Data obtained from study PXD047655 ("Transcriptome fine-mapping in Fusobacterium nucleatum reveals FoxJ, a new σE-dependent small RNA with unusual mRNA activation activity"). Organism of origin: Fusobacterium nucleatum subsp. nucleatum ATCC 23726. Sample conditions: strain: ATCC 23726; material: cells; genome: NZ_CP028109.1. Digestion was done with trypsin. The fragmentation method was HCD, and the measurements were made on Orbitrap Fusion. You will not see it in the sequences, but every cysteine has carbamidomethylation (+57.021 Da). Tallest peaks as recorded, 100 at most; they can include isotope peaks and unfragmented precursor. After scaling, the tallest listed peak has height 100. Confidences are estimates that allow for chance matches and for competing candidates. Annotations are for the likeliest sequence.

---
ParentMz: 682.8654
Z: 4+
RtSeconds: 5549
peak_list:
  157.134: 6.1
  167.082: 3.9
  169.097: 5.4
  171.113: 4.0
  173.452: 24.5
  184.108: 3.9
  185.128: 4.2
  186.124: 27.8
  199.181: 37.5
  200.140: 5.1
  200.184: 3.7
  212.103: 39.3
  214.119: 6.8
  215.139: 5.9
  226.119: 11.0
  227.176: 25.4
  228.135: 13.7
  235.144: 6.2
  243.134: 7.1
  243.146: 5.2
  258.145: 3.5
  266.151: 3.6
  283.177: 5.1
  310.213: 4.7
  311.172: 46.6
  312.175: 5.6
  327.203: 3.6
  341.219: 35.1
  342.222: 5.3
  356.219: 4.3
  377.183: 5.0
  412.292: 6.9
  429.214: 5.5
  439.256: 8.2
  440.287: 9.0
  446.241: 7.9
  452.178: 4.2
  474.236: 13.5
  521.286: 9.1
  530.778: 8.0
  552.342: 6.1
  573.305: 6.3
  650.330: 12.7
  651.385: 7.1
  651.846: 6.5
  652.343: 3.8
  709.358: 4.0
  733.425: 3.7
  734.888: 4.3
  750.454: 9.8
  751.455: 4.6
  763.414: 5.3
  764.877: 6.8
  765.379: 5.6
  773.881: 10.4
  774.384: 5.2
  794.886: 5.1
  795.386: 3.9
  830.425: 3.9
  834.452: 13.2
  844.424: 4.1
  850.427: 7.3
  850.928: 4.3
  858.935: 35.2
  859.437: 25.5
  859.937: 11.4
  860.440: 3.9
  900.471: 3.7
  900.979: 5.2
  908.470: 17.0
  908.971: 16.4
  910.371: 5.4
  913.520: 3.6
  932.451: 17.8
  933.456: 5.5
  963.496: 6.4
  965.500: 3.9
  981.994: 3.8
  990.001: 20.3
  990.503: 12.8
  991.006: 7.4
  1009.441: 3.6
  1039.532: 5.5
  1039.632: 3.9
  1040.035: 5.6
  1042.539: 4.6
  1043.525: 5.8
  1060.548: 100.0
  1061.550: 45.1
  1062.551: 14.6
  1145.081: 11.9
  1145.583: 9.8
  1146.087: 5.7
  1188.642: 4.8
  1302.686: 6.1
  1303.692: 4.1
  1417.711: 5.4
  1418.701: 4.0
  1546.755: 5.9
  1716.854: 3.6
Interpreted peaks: 1060.548 [y9], 311.172 [internal NVP], 1061.550 [y9+i], 212.103 [internal PN], 199.181 [a2], 858.935 [y15^2], 341.219 [b3], 186.124 [internal NV-CO], 859.437 [y15^2+i], 227.176 [b2], 990.001 [y17^2], 908.470 [y16^2], 908.971 [y16^2+i], 1062.551 [y9+2i], 228.135 [internal LN], 474.236 [internal PNVY], 834.452 [y7], 990.503 [y17^2+i], 650.330 [y5], 1145.081 [y20^2], 859.937 [y15^2+2i], 773.881 [y13^2], 1145.583 [y20^2+i], 750.454 [b7], 521.286 [y4], 440.287 [b4], 530.778 [y9^2], 991.006 [y17^2+2i], 850.427 [y15-NH3^2], 243.134 [internal IE], 651.385 [b6], 412.292 [a4], 214.119 [internal NV], 764.877 [y13-H2O^2], 651.846 [y11^2], 963.496 [y8], 573.305 [internal PNVYV], 157.134 [internal AI-CO], 1302.686 [y11], 215.139 [internal IE-CO], 1546.755 [y13], 1043.525 [y9-NH3], 1146.087 [y20^2+2i], 765.379 [y13-H2O^2+i], 1040.035 [y18^2+i], 312.175 [internal NVP+i], 1039.532 [y18^2], 1417.711 [y12], 342.222 [b3+i], 763.414 [y6], 774.384 [y13^2+i], 243.146 [internal NK], 200.140 [internal LN-CO], 377.183 [internal NVY], 1188.642 [y10], 1042.539 [y9-H2O], 751.455 [b7+i], 850.928 [y15-NH3^2+i], 185.128 [internal AI], 1303.692 [y11+i], 709.358 [y12^2], 171.113 [internal GI], 830.425 [y14^2], 860.440 [y15^2+3i], 184.108 [internal PN-CO], 652.343 [y11^2+i], 200.184 [a2+i], 733.425 [b7-NH3], 913.520 [b8], 327.203 [internal LNV], 1716.854 [y15]
First choice: ILNVPNVYVGIEDNKPEAIESMRK
Assignment confidence: 99%
Formula: C120H198N32O38S
Theoretical neutral mass: 2727.4266 Da
Mass error: +2.2 ppm
Share of listed intensity explained: 83%
Backbone bonds with an ion: 18 of 23
Protein's organism: Fusobacterium nucleatum
Precursor neutral mass: 2727.432 Da
Residues the ladder does not order: P5-N6, S21-K24